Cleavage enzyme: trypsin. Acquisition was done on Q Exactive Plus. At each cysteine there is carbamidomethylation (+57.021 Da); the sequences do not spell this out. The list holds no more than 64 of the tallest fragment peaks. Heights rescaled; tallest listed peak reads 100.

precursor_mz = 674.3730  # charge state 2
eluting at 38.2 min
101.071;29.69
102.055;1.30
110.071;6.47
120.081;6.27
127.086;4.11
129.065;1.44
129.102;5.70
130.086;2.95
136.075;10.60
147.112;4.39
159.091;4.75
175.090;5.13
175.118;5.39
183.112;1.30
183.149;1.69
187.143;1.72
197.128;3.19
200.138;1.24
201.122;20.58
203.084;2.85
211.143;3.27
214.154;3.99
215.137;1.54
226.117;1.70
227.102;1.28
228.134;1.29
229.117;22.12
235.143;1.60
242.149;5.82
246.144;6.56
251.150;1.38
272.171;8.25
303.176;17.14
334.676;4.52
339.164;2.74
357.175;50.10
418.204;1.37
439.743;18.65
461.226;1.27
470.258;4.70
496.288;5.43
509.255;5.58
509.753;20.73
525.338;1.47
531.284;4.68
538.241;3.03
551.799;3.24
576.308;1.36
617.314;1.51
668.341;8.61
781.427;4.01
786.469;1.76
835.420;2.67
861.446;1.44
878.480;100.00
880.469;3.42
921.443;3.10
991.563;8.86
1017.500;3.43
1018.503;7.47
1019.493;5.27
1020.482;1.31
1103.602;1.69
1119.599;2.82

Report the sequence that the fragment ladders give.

From precursor m/z 674.3730 and charge 2+, the neutral mass comes to 1346.731 Da.

y ladder (C-terminus first), start = water + proton (19.018):
y1 175.118: +156.100 = R
y ion 303.176: +128.058 = maybe Q, or A + G; order not shown
y ion 418.204: +115.028 = D
y ion 531.284: +113.080 = L/I
y ion 668.341: +137.057 = H
y ion 781.427: +113.086 = L/I
y ion 878.480: +97.053 = P
y ion 991.563: +113.083 = L/I
From: last y ion; to: whole peptide (MH+); difference: 356.18 = a gap, left open

Take a proton (1.007) as the start and read the b series from the N-terminus:
b2 229.117: +228.110 = maybe D + L/I, or E + V, or M + P; order not shown
b3 357.175: +128.058 = Q
b4 470.258: +113.083 = L/I

The steps fix (228.110 Da)QLPLHLD(128.058 Da)R, where a mass stands for residues that they leave open. Any L could be I.

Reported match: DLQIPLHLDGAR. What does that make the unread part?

- DL: calculated 228.111, observed 228.110
- GA: calculated 128.059, observed 128.058
Total: 1346.731 Da calculated, 1346.731 Da from the precursor.

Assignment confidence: 0.99
Annotated peaks:
| m/z | ion |
|---|---|
| 101.07 | Q immonium |
| 110.07 | H immonium |
| 129.07 | int. GA |
| 175.12 | y1+ |
| 183.15 | int. IP-CO |
| 201.12 | a2+ |
| 211.14 | int. IP |
| 214.15 | int. LQ-CO |
| 229.12 | b2+ |
| 242.15 | int. LQ |
| 251.15 | int. LH |
| 303.18 | y3+ |
| 334.68 | y6++ |
| 339.16 | b3-H2O+ |
| 357.18 | b3+ |
| 418.20 | y4+ |
| 439.74 | y8++ |
| 470.26 | b4+ |
| 496.29 | y9++ |
| 531.28 | y5+ |
| 551.80 | b10++ |
| 576.31 | int. PLHLD |
| 668.34 | y6+ |
| 781.43 | y7+ |
| 861.45 | y8-NH3+ |
| 878.48 | y8+ |
| 991.56 | y9+ |